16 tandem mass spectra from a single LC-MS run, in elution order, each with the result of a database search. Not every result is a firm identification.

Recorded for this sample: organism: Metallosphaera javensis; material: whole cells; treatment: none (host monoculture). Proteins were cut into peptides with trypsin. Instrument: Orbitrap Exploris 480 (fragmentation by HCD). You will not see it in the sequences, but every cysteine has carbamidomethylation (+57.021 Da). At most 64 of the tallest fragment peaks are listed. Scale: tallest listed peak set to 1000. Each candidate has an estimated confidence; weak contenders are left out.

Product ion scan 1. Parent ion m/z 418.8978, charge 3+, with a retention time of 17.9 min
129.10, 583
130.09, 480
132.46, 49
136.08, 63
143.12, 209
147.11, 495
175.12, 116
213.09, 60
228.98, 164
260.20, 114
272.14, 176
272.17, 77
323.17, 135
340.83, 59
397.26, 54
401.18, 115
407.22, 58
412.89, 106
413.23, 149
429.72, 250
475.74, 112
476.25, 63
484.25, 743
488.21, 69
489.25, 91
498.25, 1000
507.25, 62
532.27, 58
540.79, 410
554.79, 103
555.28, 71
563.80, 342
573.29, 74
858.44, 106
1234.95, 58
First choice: RDESLK(me)DHLK (55%) / RDESLKD(me)HLK (35%)
Ions assigned for the leading candidate: {"y1-H2O": 129.10, "y1-NH3": 130.09, "y1": 147.11, "y2": 260.20, "b2": 272.14, "y3": 397.26, "b3": 401.18, "precursor-H2O+++": 412.89, "precursor-NH3+++": 413.23, "b7++": 429.72, "b4": 488.21, "b8-H2O++": 489.25, "b8++": 498.25, "y9-H2O++": 540.79, "b9++": 554.79, "b7": 858.44}

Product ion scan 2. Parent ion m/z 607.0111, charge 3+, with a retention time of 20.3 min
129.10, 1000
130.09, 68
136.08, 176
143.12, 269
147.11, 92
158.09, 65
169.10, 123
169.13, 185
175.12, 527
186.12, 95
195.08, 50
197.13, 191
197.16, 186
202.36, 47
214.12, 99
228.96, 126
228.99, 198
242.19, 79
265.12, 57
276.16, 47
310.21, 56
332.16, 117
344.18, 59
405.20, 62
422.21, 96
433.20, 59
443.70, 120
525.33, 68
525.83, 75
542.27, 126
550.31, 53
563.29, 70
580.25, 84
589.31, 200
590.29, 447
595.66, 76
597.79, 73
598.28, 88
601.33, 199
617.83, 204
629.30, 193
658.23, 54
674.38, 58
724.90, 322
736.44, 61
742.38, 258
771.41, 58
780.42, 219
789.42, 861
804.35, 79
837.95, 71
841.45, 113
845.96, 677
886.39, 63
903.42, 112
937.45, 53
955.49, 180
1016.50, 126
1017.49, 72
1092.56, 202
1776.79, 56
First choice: KIE(me)SIK(me)HNVLSHTER (55%)
Ions assigned: {"y1-NH3": 158.09, "y1": 175.12, "NV-CO internal": 186.12, "NV internal": 214.12, "b2": 242.19, "y3": 405.20, "y4": 542.27, "precursor-NH3+++": 601.33, "y10++": 617.83, "y5": 629.30, "y11++": 674.38, "y6": 742.38, "y13-H2O++": 780.42, "y13++": 789.42, "y7": 841.45, "y14++": 845.96, "y8": 955.49, "y9": 1092.56}

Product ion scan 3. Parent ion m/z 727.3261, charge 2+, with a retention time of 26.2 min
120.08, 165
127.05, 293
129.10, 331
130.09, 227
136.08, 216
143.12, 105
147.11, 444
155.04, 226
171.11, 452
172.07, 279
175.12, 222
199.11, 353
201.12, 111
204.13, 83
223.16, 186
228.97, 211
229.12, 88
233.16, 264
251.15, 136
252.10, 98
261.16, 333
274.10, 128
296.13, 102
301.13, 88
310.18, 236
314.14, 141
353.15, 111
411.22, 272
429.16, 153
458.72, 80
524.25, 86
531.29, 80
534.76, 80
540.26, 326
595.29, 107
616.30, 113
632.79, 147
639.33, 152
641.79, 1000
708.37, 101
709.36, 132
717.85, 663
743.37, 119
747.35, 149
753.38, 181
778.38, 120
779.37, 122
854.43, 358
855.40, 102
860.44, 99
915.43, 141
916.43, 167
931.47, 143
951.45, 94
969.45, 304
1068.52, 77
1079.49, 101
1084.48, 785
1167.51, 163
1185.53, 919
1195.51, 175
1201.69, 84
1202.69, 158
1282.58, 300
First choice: GNPTDDTNVETYK (99%)
Calculated monoisotopic mass: 1452.6369 Da | Intensity explained: 61% | Peptide ends: one end was not made by the enzyme
Ions assigned: {"y1-H2O": 129.10, "y1-NH3": 130.09, "Imm-Y": 136.08, "y1": 147.11, "b2-NH3": 155.04, "PT-CO internal": 171.11, "b2": 172.07, "PT internal": 199.11, "VE-CO internal": 201.12, "VE internal": 229.12, "b3-NH3": 252.10, "PTD-H2O internal": 296.13, "y2": 310.18, "PTD internal": 314.14, "b4-NH3": 353.15, "y3": 411.22, "PTDD internal": 429.16, "y4": 540.26, "y11-H2O++": 632.79, "y5": 639.33, "y11++": 641.79, "y6": 753.38, "y7": 854.43, "y8": 969.45, "y9": 1084.48, "y10-H2O": 1167.51, "y10": 1185.53, "y11": 1282.58}

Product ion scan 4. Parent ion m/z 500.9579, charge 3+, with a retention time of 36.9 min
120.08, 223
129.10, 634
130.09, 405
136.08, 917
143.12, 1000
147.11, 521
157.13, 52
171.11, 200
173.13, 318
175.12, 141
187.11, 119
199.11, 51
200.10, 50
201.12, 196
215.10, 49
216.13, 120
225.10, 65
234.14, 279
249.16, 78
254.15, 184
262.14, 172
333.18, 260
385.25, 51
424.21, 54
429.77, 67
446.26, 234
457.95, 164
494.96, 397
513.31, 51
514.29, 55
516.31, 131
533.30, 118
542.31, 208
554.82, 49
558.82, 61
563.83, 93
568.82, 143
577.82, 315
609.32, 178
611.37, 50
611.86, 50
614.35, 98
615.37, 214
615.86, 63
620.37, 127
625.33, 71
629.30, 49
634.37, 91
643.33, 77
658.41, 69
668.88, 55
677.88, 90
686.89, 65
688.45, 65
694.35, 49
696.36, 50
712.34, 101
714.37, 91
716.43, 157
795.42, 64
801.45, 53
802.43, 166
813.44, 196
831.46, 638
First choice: EK(me)IEEAVK(me)QALSK (65%) / E(me)KIEEAVK(me)QALSK (20%)
Ions assigned for the leading candidate: {"y1-H2O": 129.10, "y1-NH3": 130.09, "y1": 147.11, "y4-NH3++": 201.12, "y2-H2O": 216.13, "y2": 234.14, "b2-H2O": 254.15, "b3": 385.25, "y8++": 429.77, "y12+++": 457.95, "precursor-H2O+++": 494.96, "b4": 514.29, "b9-H2O++": 533.30, "b9++": 542.31, "y10++": 558.82, "b10-H2O++": 568.82, "b10++": 577.82, "b11++": 634.37, "b5": 643.33, "b12-H2O++": 668.88, "b12++": 677.88, "b6-H2O": 696.36, "b6": 714.37, "b7-H2O": 795.42, "b7": 813.44}

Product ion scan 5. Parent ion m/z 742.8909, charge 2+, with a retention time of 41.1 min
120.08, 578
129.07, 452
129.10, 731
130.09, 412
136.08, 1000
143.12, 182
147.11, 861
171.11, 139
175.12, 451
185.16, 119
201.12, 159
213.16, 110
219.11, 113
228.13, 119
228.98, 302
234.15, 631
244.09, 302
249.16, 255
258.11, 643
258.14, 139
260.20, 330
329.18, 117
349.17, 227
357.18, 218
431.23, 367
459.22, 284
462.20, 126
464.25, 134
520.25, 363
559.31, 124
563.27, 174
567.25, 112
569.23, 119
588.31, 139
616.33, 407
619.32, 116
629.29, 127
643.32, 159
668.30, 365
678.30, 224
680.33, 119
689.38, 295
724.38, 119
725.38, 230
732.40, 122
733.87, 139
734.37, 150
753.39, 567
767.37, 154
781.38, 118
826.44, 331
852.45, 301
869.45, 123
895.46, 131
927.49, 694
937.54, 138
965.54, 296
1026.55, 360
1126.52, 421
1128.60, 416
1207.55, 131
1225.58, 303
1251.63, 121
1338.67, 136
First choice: not identified

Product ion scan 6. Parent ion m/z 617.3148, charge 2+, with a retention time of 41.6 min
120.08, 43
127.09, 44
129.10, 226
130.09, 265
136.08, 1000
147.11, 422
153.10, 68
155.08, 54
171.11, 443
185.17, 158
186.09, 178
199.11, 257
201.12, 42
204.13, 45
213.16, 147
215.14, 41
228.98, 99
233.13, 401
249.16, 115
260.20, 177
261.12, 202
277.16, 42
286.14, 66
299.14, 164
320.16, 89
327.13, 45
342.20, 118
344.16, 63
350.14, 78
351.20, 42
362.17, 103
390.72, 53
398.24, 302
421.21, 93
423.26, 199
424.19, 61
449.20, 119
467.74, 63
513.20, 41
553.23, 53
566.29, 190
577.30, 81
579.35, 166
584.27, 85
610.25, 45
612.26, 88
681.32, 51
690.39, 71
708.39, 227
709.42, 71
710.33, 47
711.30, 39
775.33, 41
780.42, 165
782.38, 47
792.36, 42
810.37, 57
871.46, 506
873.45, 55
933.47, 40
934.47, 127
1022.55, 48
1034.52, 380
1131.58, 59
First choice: TPYYEGVYIK picked at isotope +1 (99%)
Calculated monoisotopic mass: 1231.6125 Da | Intensity explained: 72%
Ions assigned: {"y1-H2O": 129.10, "y1-NH3": 130.09, "Imm-Y": 136.08, "y1": 147.11, "a2": 171.11, "b2": 199.11, "PY-CO internal": 233.13, "YI-CO internal": 249.16, "y2": 260.20, "PY internal": 261.12, "YI internal": 277.16, "EGV internal": 286.14, "YY-CO internal": 299.14, "GVY internal": 320.16, "YY internal": 327.13, "b3-H2O": 344.16, "YEG internal": 350.14, "b3": 362.17, "y3": 423.26, "PYY internal": 424.19, "YEGV internal": 449.20, "YYEG internal": 513.20, "PYYE internal": 553.23, "y9++": 566.29, "y5": 579.35, "PYYEG internal": 610.25, "y6-H2O": 690.39, "y6": 708.39, "b6": 711.30, "a7": 782.38, "b7-H2O": 792.36, "b7": 810.37, "y7": 871.46, "y8": 1034.52, "y9": 1131.58}

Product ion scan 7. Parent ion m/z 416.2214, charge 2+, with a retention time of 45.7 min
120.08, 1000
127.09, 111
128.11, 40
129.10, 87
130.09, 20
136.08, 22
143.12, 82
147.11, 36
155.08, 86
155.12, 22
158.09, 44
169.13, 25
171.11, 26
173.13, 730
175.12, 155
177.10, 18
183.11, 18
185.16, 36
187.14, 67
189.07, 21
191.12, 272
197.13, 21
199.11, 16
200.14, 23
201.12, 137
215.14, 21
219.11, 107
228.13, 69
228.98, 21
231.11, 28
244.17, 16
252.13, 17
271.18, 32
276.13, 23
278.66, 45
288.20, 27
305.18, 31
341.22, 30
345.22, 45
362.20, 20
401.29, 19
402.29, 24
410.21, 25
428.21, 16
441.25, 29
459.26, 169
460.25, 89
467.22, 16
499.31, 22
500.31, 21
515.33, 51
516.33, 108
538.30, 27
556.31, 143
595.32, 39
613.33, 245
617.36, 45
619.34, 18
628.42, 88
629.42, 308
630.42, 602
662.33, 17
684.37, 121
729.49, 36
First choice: FAGPPGTGK (99%)
Calculated monoisotopic mass: 830.4287 Da | Intensity explained: 41% | Peptide ends: one end was not made by the enzyme
Ions assigned: {"Imm-F": 120.08, "y1-H2O": 129.10, "y1-NH3": 130.09, "y1": 147.11, "a2": 191.12, "b2": 219.11, "GPP internal": 252.13, "b3": 276.13, "y6++": 278.66, "y3": 305.18, "y4": 362.20, "PPGTG internal": 410.21, "y5-H2O": 441.25, "y5": 459.26, "y6-H2O": 538.30, "y6": 556.31, "y7-H2O": 595.32, "y7": 613.33, "y8": 684.37}

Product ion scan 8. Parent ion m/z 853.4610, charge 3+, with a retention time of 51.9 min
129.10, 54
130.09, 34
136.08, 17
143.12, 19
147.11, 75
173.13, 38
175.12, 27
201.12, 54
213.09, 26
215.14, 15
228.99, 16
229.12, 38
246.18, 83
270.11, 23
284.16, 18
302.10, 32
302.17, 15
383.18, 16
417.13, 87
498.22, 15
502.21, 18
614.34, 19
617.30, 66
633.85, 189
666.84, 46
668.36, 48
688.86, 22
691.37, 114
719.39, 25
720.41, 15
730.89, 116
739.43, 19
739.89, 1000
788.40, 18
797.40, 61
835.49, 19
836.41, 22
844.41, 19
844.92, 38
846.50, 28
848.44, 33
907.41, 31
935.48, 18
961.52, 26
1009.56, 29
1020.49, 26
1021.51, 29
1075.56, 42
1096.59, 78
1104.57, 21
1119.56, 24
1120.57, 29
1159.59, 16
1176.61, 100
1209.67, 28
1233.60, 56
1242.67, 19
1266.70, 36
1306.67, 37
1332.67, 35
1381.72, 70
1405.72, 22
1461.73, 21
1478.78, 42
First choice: no peptide assigned

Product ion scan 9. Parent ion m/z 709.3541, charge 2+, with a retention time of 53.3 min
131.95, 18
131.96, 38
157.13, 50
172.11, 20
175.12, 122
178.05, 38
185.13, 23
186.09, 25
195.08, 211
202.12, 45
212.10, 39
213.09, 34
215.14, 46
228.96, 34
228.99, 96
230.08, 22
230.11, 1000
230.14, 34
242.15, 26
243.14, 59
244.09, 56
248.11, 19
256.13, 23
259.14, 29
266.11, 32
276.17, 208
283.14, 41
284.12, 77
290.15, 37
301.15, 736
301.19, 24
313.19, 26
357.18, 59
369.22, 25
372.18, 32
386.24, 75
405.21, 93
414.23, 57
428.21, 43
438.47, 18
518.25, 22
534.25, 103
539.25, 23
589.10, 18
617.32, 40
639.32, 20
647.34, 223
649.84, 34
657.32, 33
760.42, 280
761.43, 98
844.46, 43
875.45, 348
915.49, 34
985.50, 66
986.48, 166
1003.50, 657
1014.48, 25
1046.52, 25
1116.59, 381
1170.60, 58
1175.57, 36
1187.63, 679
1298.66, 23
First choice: no confident match

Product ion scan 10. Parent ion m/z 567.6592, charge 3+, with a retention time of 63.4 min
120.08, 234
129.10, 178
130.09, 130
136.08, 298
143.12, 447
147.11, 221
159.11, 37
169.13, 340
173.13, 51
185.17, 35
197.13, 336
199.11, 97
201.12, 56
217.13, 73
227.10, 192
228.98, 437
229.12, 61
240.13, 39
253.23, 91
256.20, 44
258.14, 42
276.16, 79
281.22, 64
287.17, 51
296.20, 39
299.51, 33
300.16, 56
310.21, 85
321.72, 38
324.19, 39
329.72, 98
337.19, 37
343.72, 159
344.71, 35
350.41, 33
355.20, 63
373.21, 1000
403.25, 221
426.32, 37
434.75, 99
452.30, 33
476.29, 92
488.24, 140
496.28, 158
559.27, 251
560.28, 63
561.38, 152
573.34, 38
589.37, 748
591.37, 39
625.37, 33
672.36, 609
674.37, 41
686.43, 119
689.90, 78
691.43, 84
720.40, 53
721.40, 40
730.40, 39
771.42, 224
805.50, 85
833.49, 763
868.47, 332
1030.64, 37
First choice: YGLK(me)IPFPVIADPEK (85%)
Calculated monoisotopic mass: 1699.9549 Da | Intensity explained: 73%
Ions assigned: {"Imm-F": 120.08, "y1-H2O": 129.10, "y1-NH3": 130.09, "Imm-Y": 136.08, "y1": 147.11, "PV-CO internal": 169.13, "PV internal": 197.13, "PE-CO internal": 199.11, "PE internal": 227.10, "LK(me) internal": 256.20, "y2-H2O": 258.14, "y2": 276.16, "PVI internal": 310.21, "b6++": 343.72, "y3-H2O": 355.20, "y3": 373.21, "y8++": 434.75, "b4": 476.29, "y4": 488.24, "PVIAD internal": 496.28, "y5": 559.27, "a5": 561.38, "b5": 589.37, "PFPVIA internal": 625.37, "y6": 672.36, "b6": 686.43, "y7": 771.42, "a7": 805.50, "b7": 833.49, "y8": 868.47}

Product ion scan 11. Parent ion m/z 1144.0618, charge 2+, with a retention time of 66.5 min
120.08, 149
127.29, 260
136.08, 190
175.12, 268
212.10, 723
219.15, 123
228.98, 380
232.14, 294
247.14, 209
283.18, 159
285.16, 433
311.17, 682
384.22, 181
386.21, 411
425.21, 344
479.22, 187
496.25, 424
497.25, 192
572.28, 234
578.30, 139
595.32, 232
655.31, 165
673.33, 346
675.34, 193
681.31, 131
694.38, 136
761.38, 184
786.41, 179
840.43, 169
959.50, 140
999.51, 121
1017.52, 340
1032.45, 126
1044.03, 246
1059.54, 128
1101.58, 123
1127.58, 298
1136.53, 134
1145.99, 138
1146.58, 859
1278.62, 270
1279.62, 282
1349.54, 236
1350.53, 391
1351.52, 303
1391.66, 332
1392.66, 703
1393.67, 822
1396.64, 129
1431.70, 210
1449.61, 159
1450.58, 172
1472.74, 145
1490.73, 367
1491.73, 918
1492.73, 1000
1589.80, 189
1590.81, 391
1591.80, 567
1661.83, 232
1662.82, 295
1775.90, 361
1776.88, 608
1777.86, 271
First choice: AMPNVNAVVNMSTTAITGEGE(-h2o)AK (35%)
Ions assigned: {"y3-H2O": 311.17, "y6": 572.28, "y7-H2O": 655.31, "y7": 673.33, "b7-NH3": 681.31, "y8": 786.41, "y11": 1059.54, "y12": 1146.58, "y14": 1391.66, "y15-H2O": 1472.74, "y15": 1490.73, "y16": 1589.80}

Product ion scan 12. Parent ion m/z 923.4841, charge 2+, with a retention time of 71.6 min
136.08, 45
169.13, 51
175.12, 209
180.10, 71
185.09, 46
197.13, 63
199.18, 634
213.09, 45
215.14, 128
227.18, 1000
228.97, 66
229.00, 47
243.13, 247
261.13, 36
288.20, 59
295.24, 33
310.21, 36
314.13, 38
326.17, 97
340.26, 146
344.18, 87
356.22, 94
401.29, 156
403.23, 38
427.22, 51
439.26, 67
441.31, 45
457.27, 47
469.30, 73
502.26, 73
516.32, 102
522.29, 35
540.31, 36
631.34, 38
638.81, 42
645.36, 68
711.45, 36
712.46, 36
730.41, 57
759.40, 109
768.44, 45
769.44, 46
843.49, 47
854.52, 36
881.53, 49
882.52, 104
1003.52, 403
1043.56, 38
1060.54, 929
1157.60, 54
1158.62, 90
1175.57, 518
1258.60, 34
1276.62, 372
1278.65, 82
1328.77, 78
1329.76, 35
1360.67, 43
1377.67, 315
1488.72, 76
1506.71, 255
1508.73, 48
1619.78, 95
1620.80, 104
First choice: ILIETTN(deam)GPFNEDLLR (99%)
Calculated monoisotopic mass: 1844.9520 Da | Intensity explained: 78%
Ions assigned: {"y1": 175.12, "a2": 199.18, "IE-CO internal": 215.14, "b2": 227.18, "IE internal": 243.13, "y2": 288.20, "IET-H2O internal": 326.17, "b3": 340.26, "IET internal": 344.18, "LIE internal": 356.22, "y3": 401.29, "a4": 441.31, "LIET internal": 457.27, "b4": 469.30, "y8++": 502.26, "y4": 516.32, "y11++": 638.81, "y5": 645.36, "y6": 759.40, "y8": 1003.52, "y9": 1060.54, "y10": 1175.57, "y11-H2O": 1258.60, "y11": 1276.62, "y12": 1377.67, "y13": 1506.71, "y14": 1619.78, "y14 13C": 1620.80}

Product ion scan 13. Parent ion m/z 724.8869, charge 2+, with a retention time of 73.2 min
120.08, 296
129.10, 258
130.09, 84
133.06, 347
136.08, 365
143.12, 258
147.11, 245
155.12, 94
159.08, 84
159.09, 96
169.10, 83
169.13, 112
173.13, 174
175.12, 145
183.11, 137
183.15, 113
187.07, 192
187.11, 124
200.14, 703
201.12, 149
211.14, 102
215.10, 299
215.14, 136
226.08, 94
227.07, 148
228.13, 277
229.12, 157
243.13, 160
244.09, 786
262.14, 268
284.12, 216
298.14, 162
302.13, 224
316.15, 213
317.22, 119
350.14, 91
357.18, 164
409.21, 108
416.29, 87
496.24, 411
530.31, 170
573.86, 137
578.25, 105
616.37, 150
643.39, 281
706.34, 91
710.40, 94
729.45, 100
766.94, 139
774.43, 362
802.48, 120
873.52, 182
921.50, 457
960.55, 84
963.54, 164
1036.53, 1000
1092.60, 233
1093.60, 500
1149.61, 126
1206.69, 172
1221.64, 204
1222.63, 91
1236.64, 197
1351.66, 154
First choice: NLEESFIK(me)LVGEG (35%)
Ions assigned: {"Imm-F": 120.08, "y2-H2O": 187.07, "a2": 200.14, "b2": 228.13, "y3-H2O": 244.09, "b3": 357.18, "y6": 616.37, "y7": 729.45, "y9": 963.54, "y10": 1092.60, "y11": 1221.64}

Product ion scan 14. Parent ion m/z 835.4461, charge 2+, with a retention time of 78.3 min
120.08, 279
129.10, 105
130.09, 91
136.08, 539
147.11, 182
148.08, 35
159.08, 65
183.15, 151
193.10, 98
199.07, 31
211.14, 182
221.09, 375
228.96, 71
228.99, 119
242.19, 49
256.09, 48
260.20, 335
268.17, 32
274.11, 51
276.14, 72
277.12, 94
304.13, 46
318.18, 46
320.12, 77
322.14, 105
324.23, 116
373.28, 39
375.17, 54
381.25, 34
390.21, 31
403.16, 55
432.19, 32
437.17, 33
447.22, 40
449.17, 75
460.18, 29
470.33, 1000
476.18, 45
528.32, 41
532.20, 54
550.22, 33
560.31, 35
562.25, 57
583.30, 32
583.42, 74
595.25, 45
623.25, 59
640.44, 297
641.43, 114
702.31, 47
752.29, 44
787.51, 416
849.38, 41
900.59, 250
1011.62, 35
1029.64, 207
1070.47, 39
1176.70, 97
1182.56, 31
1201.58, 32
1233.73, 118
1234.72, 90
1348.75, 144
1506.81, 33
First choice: YGTN(deam)GFELFGLPILK (99%)
Calculated monoisotopic mass: 1668.8763 Da | Intensity explained: 83%
Ions assigned: {"Imm-F": 120.08, "y1-H2O": 129.10, "y1-NH3": 130.09, "Imm-Y": 136.08, "y1": 147.11, "GT internal": 159.08, "LP-CO internal": 183.15, "a2": 193.10, "LP internal": 211.14, "b2": 221.09, "y2-H2O": 242.19, "GTN(deam)-H2O internal": 256.09, "y2": 260.20, "GLP internal": 268.17, "GTN(deam) internal": 274.11, "FE internal": 277.12, "b3-H2O": 304.13, "LFG internal": 318.18, "N(deam)GF internal": 320.12, "b3": 322.14, "LPI internal": 324.23, "y3": 373.28, "GLPI internal": 381.25, "b4": 437.17, "GFEL internal": 447.22, "y4": 470.33, "b5-H2O": 476.18, "y5": 583.42, "b6-H2O": 623.25, "y6": 640.44, "b7-H2O": 752.29, "y7": 787.51, "y8": 900.59, "y9-H2O": 1011.62, "y9": 1029.64, "y10": 1176.70, "b11-H2O": 1182.56, "y11": 1233.73, "y12": 1348.75, "y14": 1506.81}

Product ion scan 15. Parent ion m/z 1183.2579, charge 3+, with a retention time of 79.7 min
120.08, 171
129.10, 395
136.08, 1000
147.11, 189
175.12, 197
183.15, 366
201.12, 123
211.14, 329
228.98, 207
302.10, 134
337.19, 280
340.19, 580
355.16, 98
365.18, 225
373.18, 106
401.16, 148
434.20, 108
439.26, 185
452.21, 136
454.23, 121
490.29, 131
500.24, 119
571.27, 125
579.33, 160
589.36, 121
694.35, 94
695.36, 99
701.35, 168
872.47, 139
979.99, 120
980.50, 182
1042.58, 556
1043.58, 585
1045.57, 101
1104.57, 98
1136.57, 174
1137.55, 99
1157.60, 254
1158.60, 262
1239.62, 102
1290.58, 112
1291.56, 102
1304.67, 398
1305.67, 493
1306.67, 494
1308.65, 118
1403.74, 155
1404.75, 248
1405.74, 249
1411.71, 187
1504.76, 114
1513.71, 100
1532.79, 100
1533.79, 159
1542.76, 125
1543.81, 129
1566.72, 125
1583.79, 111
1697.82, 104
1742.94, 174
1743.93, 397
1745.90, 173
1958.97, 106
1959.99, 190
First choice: EGDVVASASTSMATYLGYPLEVFDPNEIVETIK picked at isotope +2 (90%)
Calculated monoisotopic mass: 3544.7171 Da | Intensity explained: 56%
Ions assigned: {"Imm-F": 120.08, "y1-H2O": 129.10, "Imm-Y": 136.08, "y1": 147.11, "b3": 302.10, "PLE internal": 340.19, "b4": 401.16, "PLEV internal": 439.26, "PNEI internal": 454.23, "y4": 490.29, "b5": 500.24, "b6": 571.27, "y5": 589.36, "PLEVFD internal": 701.35, "y9": 1042.58, "y9 13C": 1043.58, "y10": 1157.60, "y10 13C": 1158.60, "y11": 1304.67, "y11 13C": 1305.67, "y11 13C2": 1306.67, "y12": 1403.74, "y12 13C": 1404.75, "y12 13C2": 1405.74, "y13": 1532.79, "y13 13C": 1533.79}

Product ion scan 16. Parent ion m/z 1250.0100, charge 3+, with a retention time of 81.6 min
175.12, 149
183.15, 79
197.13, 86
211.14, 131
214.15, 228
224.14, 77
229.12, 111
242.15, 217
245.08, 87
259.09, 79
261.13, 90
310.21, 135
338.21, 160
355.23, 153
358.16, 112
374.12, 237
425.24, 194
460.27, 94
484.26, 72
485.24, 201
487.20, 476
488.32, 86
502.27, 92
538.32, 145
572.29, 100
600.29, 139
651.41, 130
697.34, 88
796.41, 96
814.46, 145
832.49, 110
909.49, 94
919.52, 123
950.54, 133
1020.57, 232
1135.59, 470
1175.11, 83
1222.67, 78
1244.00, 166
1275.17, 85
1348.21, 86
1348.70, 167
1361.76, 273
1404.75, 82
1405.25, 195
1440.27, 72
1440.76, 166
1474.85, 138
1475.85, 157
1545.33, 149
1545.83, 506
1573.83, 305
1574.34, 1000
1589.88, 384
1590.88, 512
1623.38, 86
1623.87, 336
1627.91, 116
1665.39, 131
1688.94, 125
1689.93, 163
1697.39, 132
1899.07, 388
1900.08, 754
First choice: QLIM(ox)VGPLALFTVYAEIEDLPATILLPYADRER picked at isotope +1 (90%)
Calculated monoisotopic mass: 3746.0005 Da | Intensity explained: 46%
Ions assigned: {"y1": 175.12, "a2": 214.15, "b2-H2O": 224.14, "b2": 242.15, "b3-NH3": 338.21, "b3": 355.23, "IED internal": 358.16, "y3": 460.27, "b4-H2O": 484.26, "b4-NH3": 485.24, "EIED internal": 487.20, "b4": 502.27, "y14++": 814.46, "precursor-NH3+++": 1244.00, "y23++": 1348.21, "y23++ 13C": 1348.70, "y24++": 1404.75, "y24++ 13C": 1405.25, "y25++": 1440.27, "y25++ 13C": 1440.76, "y27++": 1545.33, "b14-NH3": 1545.83, "y28++": 1573.83, "y28++ 13C": 1574.34, "y29++": 1623.38, "y29++ 13C": 1623.87, "y14": 1627.91}